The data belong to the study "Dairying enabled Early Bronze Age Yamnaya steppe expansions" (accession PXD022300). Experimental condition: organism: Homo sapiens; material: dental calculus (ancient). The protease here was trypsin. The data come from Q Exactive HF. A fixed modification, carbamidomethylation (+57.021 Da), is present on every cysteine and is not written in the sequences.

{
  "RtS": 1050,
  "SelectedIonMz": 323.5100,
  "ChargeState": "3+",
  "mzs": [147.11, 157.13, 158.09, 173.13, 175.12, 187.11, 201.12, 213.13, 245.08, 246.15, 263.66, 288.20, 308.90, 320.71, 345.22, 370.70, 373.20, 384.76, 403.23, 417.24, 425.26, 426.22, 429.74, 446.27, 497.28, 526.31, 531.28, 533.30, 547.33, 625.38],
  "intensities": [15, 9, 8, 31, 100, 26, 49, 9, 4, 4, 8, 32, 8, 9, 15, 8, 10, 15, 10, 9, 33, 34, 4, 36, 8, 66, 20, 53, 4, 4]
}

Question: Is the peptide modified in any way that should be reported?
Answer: Nope.

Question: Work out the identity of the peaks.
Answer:
175.12,y1+ +R
288.20,y2+ +I
425.26,y3+ +H
213.13,y3++
526.31,y4+ +T
263.66,y4++
625.38,y5+ +V
370.70,y6++ +D
158.09,y1-NH3+
426.22,y7-H2O++
201.12,a2+
245.08,int(ED)

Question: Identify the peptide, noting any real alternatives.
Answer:
1. VEDVTHIR | 99%

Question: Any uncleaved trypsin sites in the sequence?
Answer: No site was missed.

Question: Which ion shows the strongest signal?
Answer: It is y1+ at m/z 175.12: the last residue (R), charge 1+.